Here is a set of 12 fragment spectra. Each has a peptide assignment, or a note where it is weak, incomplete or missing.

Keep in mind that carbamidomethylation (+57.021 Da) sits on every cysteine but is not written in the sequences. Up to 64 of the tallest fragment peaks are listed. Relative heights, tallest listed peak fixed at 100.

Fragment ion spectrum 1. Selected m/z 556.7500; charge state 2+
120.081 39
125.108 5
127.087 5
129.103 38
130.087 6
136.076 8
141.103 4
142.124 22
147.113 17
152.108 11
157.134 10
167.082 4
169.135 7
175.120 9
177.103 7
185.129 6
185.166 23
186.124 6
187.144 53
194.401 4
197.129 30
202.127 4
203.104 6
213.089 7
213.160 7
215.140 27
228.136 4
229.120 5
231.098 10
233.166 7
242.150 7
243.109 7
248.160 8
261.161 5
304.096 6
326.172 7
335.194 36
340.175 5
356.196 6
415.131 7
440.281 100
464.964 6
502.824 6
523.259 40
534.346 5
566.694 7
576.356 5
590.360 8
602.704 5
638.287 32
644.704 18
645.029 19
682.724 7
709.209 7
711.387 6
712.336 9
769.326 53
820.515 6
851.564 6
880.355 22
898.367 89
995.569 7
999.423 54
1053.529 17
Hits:
1) LTEMDGMSTK - 0.90
Monoisotopic mass: 1111.4889 Da
Share of listed intensity explained: 53%
Backbone bonds with an ion: 8 of 9
Ion assignments: y1-H2O = 129.10, y1-NH3 = 130.09, y1 = 147.11, a2 = 187.14, b2-H2O = 197.13, internal TE-CO = 203.10, internal TE-H2O = 213.09, b2 = 215.14, internal TE = 231.10, y2 = 248.16, internal MDG = 304.10, b3-H2O = 326.17, y3 = 335.19, y5 = 523.26, y6 = 638.29, y7 = 769.33, y8-H2O = 880.36, y8 = 898.37, y9 = 999.42

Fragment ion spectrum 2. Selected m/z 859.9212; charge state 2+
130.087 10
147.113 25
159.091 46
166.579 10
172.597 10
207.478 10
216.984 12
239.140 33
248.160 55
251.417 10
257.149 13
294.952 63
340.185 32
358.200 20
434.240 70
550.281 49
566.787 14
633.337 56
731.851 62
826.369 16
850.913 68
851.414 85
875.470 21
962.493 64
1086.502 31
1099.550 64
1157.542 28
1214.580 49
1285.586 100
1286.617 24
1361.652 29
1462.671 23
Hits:
1) [+42.0106]-TLTFDHSLEAQWTK - 0.99
Monoisotopic mass: 1717.8312 Da
Share of listed intensity explained: 85%
Backbone bonds with an ion: 11 of 13
Ion assignments: y1-NH3 = 130.09, y1 = 147.11, W immonium = 159.09, b2-H2O = 239.14, y2 = 248.16, b2 = 257.15, b3-H2O = 340.19, b3 = 358.20, y3 = 434.24, y9^2 = 550.28, y5 = 633.34, y12^2 = 731.85, b7-H2O = 826.37, prec-H2O^2 = 850.91, prec-NH3^2 = 851.41, y7 = 875.47, y8 = 962.49, b9 = 1086.50, y9 = 1099.55, b10 = 1157.54, y10 = 1214.58, b11 = 1285.59, y11 = 1361.65

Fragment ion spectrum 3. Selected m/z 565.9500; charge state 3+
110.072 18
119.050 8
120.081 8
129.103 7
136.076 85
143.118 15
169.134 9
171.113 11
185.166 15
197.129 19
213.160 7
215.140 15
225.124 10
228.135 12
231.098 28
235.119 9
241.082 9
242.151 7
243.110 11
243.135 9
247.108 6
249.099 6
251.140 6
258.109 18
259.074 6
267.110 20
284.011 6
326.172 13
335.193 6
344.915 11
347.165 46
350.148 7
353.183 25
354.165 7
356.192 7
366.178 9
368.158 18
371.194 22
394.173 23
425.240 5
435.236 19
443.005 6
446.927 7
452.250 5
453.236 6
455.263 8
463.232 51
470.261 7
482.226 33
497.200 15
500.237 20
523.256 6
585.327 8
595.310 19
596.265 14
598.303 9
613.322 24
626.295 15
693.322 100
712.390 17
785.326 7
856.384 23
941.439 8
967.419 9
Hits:
1) ELQELVQYPVEHPD - 0.99
Monoisotopic mass: 1694.8152 Da
Share of listed intensity explained: 76%
Backbone bonds with an ion: 11 of 13
Ion assignments: H immonium = 110.07, Y immonium = 136.08, internal PV-CO = 169.13, internal LV-CO = 185.17, internal PV = 197.13, internal LV = 213.16, a2 = 215.14, b2-H2O = 225.12, internal VQ = 228.14, y2 = 231.10, internal HP = 235.12, internal LQ = 242.15, b2 = 243.14, internal EH-H2O = 249.10, internal QE = 258.11, internal EH = 267.11, internal PVE = 326.17, y6^2 = 347.17, y3-H2O = 350.15, b3-H2O = 353.18, b3-NH3 = 354.17, internal VEH = 366.18, y3 = 368.16, b3 = 371.19, internal PVEH = 463.23, internal QELV = 470.26, b4-H2O = 482.23, y4 = 497.20, b4 = 500.24, a5 = 585.33, b5-H2O = 595.31, y5 = 596.27, b5 = 613.32, y6 = 693.32, b6 = 712.39, y7 = 856.38, y8-NH3 = 967.42

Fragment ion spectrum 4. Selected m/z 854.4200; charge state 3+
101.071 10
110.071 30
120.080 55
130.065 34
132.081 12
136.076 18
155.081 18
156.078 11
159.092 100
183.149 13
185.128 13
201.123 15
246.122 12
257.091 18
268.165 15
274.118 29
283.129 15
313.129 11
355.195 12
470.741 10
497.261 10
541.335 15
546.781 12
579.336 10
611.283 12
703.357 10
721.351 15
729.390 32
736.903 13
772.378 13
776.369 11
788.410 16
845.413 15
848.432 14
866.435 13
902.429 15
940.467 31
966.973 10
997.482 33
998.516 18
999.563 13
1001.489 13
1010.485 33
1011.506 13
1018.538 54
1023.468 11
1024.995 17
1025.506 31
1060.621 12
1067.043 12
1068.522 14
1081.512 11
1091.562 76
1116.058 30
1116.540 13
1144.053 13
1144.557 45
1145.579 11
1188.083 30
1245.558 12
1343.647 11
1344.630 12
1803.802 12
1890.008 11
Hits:
1) WSGPLSLQEVDEQPQHPLHVTY picked at isotope +1 - 0.85
Monoisotopic mass: 2559.2394 Da
Share of listed intensity explained: 41%
Backbone bonds with an ion: 8 of 21
Ion assignments: Q immonium = 101.07, H immonium = 110.07, Y immonium = 136.08, W immonium = 159.09, a2 = 246.12, internal GPL = 268.17, b2 = 274.12, y2 = 283.13, b3-H2O = 313.13, internal SGPL = 355.20, y6 = 729.39, y7-H2O = 848.43, y7 = 866.44, y16^2 = 966.97, y17-H2O^2 = 1001.49, y17^2 = 1010.49, y18^2 = 1067.04, b19-NH3^2 = 1081.51, y9 = 1091.56, y20^2 = 1144.05, y20^2 iso1 = 1144.56

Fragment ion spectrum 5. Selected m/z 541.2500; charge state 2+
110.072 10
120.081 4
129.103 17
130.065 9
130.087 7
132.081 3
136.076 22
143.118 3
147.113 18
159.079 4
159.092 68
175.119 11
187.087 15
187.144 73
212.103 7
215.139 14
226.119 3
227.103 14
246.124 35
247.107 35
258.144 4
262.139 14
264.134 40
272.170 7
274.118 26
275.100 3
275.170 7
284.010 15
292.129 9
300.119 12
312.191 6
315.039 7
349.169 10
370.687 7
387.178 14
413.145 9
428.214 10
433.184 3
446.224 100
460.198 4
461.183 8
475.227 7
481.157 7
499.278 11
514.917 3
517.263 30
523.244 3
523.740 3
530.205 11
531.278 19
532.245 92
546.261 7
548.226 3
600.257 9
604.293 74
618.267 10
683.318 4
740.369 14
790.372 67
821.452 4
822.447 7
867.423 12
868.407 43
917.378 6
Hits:
1) QYWSAPSDK - 0.99
Monoisotopic mass: 1080.4876 Da
Share of listed intensity explained: 58%
Backbone bonds with an ion: 7 of 8
Ion assignments: y1-H2O = 129.10, y1-NH3 = 130.09, Y immonium = 136.08, y1 = 147.11, W immonium = 159.09, y2 = 262.14, a2 = 264.13, b2-H2O = 274.12, b2-NH3 = 275.10, b2 = 292.13, internal PSD = 300.12, y3 = 349.17, y7-NH3^2 = 387.18, y4-H2O = 428.21, y4 = 446.22, b3-H2O = 460.20, b3-NH3 = 461.18, y5 = 517.26, prec-H2O^2 = 532.25, y6 = 604.29, b5-H2O = 618.27, y7 = 790.37, b8-H2O = 917.38

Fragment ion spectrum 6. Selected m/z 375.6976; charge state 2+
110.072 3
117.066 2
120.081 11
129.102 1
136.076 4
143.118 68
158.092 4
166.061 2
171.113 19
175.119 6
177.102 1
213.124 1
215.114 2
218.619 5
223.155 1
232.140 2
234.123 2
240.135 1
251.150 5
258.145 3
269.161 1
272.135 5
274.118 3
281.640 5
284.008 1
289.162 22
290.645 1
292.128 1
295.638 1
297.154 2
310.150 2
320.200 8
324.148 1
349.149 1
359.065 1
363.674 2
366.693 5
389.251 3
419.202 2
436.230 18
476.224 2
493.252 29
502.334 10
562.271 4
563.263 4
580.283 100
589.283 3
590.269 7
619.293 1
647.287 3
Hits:
1) IGSGFGGR - 0.99
Monoisotopic mass: 749.3820 Da
Share of listed intensity explained: 83%
Backbone bonds with an ion: 6 of 7
Ion assignments: F immonium = 120.08, a2 = 143.12, y1-NH3 = 158.09, b2 = 171.11, y1 = 175.12, y2-NH3 = 215.11, y4^2 = 218.62, y2 = 232.14, b3-H2O = 240.14, b3 = 258.15, y3-NH3 = 272.14, internal SGF-H2O = 274.12, y6-H2O^2 = 281.64, y3 = 289.16, y6^2 = 290.65, internal SGF = 292.13, b4-H2O = 297.15, y7-H2O^2 = 310.15, internal GSGF = 349.15, prec-H2O^2 = 366.69, y4-NH3 = 419.20, y4 = 436.23, y5-NH3 = 476.22, y5 = 493.25, y6-H2O = 562.27, y6 = 580.28, y7-H2O = 619.29

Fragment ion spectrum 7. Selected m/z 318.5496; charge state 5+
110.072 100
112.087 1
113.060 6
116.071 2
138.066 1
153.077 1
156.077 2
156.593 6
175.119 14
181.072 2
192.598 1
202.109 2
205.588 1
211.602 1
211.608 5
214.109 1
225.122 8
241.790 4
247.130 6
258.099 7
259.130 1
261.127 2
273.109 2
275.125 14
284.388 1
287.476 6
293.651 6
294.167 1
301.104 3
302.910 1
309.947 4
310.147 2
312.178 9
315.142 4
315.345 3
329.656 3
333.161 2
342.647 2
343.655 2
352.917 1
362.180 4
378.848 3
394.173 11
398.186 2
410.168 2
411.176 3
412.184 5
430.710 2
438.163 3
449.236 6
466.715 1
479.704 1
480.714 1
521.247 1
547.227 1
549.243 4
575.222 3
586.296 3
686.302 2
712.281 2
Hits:
1) [+43.0058]-HHHHHHHHHHR - 0.99
Monoisotopic mass: 1587.7066 Da
Share of listed intensity explained: 71%
Backbone bonds with an ion: 9 of 10
Ion assignments: H immonium = 110.07, R-NH3 immonium = 112.09, a1 = 153.08, y2^2 = 156.59, y1 = 175.12, b1 = 181.07, y3^2 = 225.12, y5^3 = 241.79, internal HH-CO = 247.13, internal HH = 275.13, y6^3 = 287.48, y4^2 = 293.65, y2-H2O = 294.17, y2 = 312.18, prec-NH3^5 = 315.14, prec-NH3^5 iso1 = 315.35, y7^3 = 333.16, y5^2 = 362.18, y8^3 = 378.85, internal HHH = 412.18, y6^2 = 430.71, y3 = 449.24, internal HHHH = 549.24, y4 = 586.30

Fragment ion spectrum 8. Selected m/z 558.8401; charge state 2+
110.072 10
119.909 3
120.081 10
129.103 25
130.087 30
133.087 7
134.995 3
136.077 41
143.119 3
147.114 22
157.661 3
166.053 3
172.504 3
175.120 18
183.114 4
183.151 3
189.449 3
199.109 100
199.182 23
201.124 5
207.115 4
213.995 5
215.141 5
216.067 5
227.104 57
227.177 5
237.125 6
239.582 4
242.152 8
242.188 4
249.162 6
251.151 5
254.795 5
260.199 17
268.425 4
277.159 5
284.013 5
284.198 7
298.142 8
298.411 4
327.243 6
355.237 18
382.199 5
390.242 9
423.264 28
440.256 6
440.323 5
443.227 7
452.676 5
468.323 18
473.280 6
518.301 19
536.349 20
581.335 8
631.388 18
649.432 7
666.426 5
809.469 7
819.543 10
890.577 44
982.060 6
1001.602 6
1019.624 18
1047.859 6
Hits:
1) PEAGLLLYLK - 0.99
Monoisotopic mass: 1115.6590 Da
Share of listed intensity explained: 68%
Backbone bonds with an ion: 8 of 9
Ion assignments: y1-H2O = 129.10, y1-NH3 = 130.09, Y immonium = 136.08, y1 = 147.11, a2 = 199.11, internal LL-CO = 199.18, b2 = 227.10, internal LL = 227.18, internal AGL = 242.15, y2-H2O = 242.19, internal LY-CO = 249.16, y2 = 260.20, internal LY = 277.16, internal GLL = 284.20, b3 = 298.14, internal AGLL = 355.24, internal LLY = 390.24, y3 = 423.26, y4 = 536.35, b6 = 581.34, y5 = 649.43, y7 = 819.54, y8 = 890.58, y9-H2O = 1001.60, y9 = 1019.62

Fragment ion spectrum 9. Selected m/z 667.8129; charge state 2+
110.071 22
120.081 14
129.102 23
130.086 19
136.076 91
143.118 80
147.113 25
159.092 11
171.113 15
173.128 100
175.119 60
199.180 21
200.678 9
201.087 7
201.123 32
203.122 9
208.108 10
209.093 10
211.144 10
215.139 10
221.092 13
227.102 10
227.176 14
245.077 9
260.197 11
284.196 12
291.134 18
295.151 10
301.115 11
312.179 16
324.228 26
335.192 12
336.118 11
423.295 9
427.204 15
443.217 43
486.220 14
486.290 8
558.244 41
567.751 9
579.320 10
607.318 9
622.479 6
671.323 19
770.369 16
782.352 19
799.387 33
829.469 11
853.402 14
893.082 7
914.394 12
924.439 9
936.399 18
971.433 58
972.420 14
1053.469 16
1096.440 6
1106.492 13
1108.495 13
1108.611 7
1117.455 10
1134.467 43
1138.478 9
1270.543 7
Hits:
1) SLYGDQIDMHR - 0.99
Monoisotopic mass: 1333.6085 Da
Share of listed intensity explained: 47%
Backbone bonds with an ion: 8 of 10
Ion assignments: H immonium = 110.07, Y immonium = 136.08, a2 = 173.13, y1 = 175.12, b2 = 201.12, internal YG = 221.09, y2-NH3 = 295.15, internal GDQ = 301.12, y2 = 312.18, internal YGD = 336.12, y3 = 443.22, y8^2 = 486.22, y4 = 558.24, y9^2 = 567.75, y5 = 671.32, y6-NH3 = 782.35, y6 = 799.39, y8 = 971.43

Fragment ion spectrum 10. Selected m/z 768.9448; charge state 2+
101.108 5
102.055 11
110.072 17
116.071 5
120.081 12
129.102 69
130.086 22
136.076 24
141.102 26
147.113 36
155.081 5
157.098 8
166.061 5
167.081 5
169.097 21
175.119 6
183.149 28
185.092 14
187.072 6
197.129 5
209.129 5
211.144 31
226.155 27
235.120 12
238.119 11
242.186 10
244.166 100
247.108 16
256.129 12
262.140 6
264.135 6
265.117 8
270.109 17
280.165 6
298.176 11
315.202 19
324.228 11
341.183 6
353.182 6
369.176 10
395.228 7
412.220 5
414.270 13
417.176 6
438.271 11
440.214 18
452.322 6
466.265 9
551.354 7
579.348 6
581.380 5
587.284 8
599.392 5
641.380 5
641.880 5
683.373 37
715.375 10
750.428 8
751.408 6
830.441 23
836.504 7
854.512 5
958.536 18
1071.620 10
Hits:
1) APSPIIKFPGDVAPK - 0.99
Monoisotopic mass: 1535.8712 Da
Share of listed intensity explained: 79%
Backbone bonds with an ion: 11 of 14
Ion assignments: K immonium = 101.11, F immonium = 120.08, y1-H2O = 129.10, y1-NH3 = 130.09, a2 = 141.10, y1 = 147.11, internal PG = 155.08, internal PS-CO = 157.10, internal PS-H2O = 167.08, b2 = 169.10, internal PI-CO = 183.15, internal PS = 185.09, internal PI = 211.14, y2-H2O = 226.16, b3-H2O = 238.12, internal IK = 242.19, y2 = 244.17, b3 = 256.13, internal PGD = 270.11, y3-NH3 = 298.18, y3 = 315.20, internal PII = 324.23, b4 = 353.18, internal PGDV = 369.18, internal PSPI = 395.23, y4 = 414.27, internal FPGD = 417.18, a5 = 438.27, internal PGDVA = 440.21, internal PIIK = 452.32, b5 = 466.27, a6 = 551.35, b6 = 579.35, internal PIIKF = 599.39, y12^2 = 641.38, y12^2 iso1 = 641.88, y7 = 683.37, y8 = 830.44, b8-H2O = 836.50, b8 = 854.51, y9 = 958.54, y10 = 1071.62

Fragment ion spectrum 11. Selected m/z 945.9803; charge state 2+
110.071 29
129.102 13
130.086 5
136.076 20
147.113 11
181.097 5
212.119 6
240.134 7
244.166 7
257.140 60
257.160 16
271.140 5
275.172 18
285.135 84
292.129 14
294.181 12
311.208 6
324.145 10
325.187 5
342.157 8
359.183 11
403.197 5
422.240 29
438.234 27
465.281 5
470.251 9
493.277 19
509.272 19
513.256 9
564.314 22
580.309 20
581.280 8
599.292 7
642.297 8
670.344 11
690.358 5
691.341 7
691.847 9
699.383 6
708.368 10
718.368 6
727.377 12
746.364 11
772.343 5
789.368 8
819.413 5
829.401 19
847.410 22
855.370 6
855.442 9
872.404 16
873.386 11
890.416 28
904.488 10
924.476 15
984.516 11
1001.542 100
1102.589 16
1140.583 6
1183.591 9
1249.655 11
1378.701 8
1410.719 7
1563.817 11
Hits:
1) [+43.0058]-HFGKEFTPPVQAAYQK - 0.50
2) HFGK[+43.0058]EFTPPVQAAYQK - 0.45
Ion assignments for the first candidate: H immonium = 110.07, y1-H2O = 129.10, y1-NH3 = 130.09, Y immonium = 136.08, y1 = 147.11, y2-H2O = 257.16, internal QAA = 271.14, y2 = 275.17, internal YQ = 292.13, internal PPV = 294.18, internal PVQ = 325.19, internal PPVQ = 422.24, y3 = 438.23, internal PPVQA = 493.28, y4 = 509.27, b4 = 513.26, internal PPVQAA = 564.31, y5 = 580.31, b5 = 642.30, y6-NH3 = 691.34, b12^2 = 691.85, y6 = 708.37, b6-NH3 = 772.34, b6 = 789.37, b7-H2O = 872.40, b7-NH3 = 873.39, b7 = 890.42, y8 = 904.49, y9-NH3 = 984.52, y9 = 1001.54, y10 = 1102.59, b10 = 1183.59, y11 = 1249.66, y12 = 1378.70, y14 = 1563.82

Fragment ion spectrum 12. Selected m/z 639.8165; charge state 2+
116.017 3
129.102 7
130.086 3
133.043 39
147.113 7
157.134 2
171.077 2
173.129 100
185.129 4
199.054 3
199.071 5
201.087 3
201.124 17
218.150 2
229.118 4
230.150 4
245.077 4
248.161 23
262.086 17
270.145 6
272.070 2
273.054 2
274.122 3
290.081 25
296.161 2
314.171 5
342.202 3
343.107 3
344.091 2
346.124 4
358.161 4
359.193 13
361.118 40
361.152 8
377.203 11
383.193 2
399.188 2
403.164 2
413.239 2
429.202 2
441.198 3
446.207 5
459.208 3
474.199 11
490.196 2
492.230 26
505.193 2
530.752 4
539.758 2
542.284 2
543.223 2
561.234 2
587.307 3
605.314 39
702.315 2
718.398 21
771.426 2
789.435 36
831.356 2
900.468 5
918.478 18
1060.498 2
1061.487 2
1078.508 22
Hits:
1) SLCQ[+0.9840]AILDETK - 0.99
Monoisotopic mass: 1277.6173 Da
Share of listed intensity explained: 91%
Backbone bonds with an ion: 9 of 10
Ion assignments: y1-H2O = 129.10, y1-NH3 = 130.09, C(cam) immonium = 133.04, y1 = 147.11, internal AI-CO = 157.13, a2 = 173.13, internal AI = 185.13, internal Q[+0.9840]A = 201.09, b2 = 201.12, internal LD = 229.12, y2-H2O = 230.15, internal DE = 245.08, y2 = 248.16, internal CQ[+0.9840]-CO = 262.09, internal LC = 274.12, internal CQ[+0.9840] = 290.08, internal Q[+0.9840]AI = 314.17, internal ILD = 342.20, internal DET = 346.12, internal LDE = 358.16, y3-H2O = 359.19, internal CQ[+0.9840]A = 361.12, b3 = 361.15, y3 = 377.20, internal LCQ[+0.9840] = 403.16, internal AILD = 413.24, internal LDET = 459.21, internal LCQ[+0.9840]A = 474.20, b4 = 490.20, y4 = 492.23, y9-H2O^2 = 530.75, y9^2 = 539.76, b5-H2O = 543.22, b5 = 561.23, y5-H2O = 587.31, y5 = 605.31, y6 = 718.40, y7-H2O = 771.43, y7 = 789.44, y8-H2O = 900.47, y8 = 918.48, y9-H2O = 1060.50, y9-NH3 = 1061.49, y9 = 1078.51

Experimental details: The sample was prepared from Homo sapiens. Spectra were acquired by HCD fragmentation.